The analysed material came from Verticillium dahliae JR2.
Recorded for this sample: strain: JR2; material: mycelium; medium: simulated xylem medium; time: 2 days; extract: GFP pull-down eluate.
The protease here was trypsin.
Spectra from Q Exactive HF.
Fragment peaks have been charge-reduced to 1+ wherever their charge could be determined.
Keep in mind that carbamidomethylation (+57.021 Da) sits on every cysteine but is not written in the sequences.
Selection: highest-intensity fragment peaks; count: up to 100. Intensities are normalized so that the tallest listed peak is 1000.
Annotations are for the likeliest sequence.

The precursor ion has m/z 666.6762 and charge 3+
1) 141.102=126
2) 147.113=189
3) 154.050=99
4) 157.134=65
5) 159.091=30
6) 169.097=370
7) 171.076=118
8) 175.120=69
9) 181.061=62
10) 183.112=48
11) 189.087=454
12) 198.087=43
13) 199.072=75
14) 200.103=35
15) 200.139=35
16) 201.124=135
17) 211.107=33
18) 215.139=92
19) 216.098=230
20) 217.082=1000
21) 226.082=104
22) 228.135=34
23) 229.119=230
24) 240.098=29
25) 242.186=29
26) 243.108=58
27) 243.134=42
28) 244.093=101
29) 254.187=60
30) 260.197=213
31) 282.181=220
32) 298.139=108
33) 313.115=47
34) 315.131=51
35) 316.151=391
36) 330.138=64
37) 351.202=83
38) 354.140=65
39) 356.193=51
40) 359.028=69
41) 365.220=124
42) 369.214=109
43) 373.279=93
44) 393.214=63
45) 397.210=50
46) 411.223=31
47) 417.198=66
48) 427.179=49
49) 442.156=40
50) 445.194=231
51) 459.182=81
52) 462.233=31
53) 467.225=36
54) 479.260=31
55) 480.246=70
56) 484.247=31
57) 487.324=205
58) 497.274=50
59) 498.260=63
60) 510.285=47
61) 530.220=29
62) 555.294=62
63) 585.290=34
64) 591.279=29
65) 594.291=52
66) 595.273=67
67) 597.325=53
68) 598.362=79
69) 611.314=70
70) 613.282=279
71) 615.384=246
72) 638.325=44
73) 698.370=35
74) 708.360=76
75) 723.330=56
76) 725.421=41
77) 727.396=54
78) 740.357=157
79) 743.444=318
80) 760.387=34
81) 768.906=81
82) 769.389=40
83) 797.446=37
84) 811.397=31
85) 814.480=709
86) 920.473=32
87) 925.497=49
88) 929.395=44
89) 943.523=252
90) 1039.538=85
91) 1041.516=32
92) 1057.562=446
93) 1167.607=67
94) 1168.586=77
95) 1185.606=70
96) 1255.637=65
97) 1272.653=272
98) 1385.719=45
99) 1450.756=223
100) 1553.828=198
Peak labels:
m/z 141.102: int. PA-CO
m/z 147.113: y_1
m/z 169.097: int. PA
m/z 183.112: int. IS-H2O
m/z 189.087: a_2
m/z 198.087: int. SQ-H2O
m/z 199.072: b_2-H2O
m/z 200.103: int. AQ
m/z 200.139: int. NL-CO
m/z 201.124: int. IS
m/z 211.107: int. EV-H2O
m/z 216.098: int. SQ
m/z 217.082: b_2
m/z 226.082: int. NE-H2O
m/z 228.135: int. NL
m/z 229.119: int. EV
m/z 242.186: y_2-H2O
m/z 243.108: int. QN
m/z 244.093: int. NE
m/z 260.197: y_2
m/z 282.181: int. PAI
m/z 298.139: b_3-H2O
m/z 315.131: int. NEA
m/z 316.151: b_3
m/z 356.193: int. QNL
m/z 369.214: int. PAIS
m/z 373.279: y_3
m/z 397.210: int. VEPA
m/z 411.223: int. EPAI
m/z 417.198: a_4
m/z 427.179: b_4-H2O
m/z 445.194: b_4
m/z 459.182: int. SQNE
m/z 487.324: y_4
m/z 497.274: int. PAISQ
m/z 585.290: a_6
m/z 595.273: b_6-H2O
m/z 598.362: y_5-NH3
m/z 611.314: int. PAISQN
m/z 613.282: b_6
m/z 615.384: y_5
m/z 708.360: b_7-H2O
m/z 743.444: y_6
m/z 768.906: y_14-NH3++
m/z 797.446: y_7-NH3
m/z 814.480: y_7
m/z 943.523: y_8
m/z 1057.562: y_9
m/z 1167.607: y_10-H2O
m/z 1168.586: y_10-NH3
m/z 1255.637: y_11-NH3
m/z 1272.653: y_11
m/z 1553.828: y_14
Hits:
1) SEVEPAISQNEAQQNLLK (confident)
Modified residues: none | Molecular formula: C84H140N24O32 | Error: +0.1 ppm | Explained intensity: 75% | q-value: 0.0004 | Protein: DUF2433 domain-containing protein (BJF96_g2724, A0AA44WQA3) | Species: Verticillium dahliae | Neutral mass: 1997.007 Da | Residues the ladder does not order: S1-E2, P5-A6, S8-Q9